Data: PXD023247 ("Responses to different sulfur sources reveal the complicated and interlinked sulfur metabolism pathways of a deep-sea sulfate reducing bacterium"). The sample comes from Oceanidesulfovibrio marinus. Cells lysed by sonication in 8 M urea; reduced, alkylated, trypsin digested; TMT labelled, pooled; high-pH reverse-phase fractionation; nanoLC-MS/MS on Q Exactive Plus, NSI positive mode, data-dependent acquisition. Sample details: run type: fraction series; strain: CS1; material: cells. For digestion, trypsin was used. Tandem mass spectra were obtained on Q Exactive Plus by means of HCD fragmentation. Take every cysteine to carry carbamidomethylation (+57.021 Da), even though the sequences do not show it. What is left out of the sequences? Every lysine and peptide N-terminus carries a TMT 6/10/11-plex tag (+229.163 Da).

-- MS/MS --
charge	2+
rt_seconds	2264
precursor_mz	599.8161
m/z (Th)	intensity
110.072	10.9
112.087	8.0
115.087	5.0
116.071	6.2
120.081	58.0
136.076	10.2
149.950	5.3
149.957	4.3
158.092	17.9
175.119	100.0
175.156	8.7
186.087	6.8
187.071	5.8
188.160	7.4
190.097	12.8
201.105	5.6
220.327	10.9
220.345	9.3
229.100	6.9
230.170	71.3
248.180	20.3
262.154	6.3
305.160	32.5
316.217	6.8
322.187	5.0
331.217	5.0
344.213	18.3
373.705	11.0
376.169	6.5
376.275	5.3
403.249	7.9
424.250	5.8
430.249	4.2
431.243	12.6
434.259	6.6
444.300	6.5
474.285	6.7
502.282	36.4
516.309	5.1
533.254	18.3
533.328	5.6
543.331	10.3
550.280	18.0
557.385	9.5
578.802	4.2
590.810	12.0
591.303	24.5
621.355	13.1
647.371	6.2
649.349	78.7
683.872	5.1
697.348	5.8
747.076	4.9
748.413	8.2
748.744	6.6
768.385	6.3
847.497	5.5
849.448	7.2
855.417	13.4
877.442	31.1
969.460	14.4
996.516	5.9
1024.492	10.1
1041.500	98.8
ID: NSAFPMFR
Reliability: 99%
Mods: only the fixed ones; Precursor mass error: +0.7 ppm; Explained intensity: 63%; Backbone bonds with an ion: 6 of 7
Peak assignments: 112.09 [R-NH3 immonium], 120.08 [F immonium], 158.09 [y1-NH3], 175.12 [y1], 201.11 [int PM-CO], 229.10 [int PM], 230.17 [intact tag], 305.16 [y2-NH3], 316.22 [a1], 322.19 [y2], 344.21 [b1], 376.17 [int FPM], 403.25 [a2], 431.24 [b2], 474.29 [a3], 502.28 [b3], 533.25 [y4-NH3], 550.28 [y4], 590.81 [p-H2O^2], 591.30 [p-NH3^2], 621.36 [a4], 649.35 [b4], 697.35 [y5], 768.39 [y6], 849.45 [a6], 855.42 [y7], 877.44 [b6]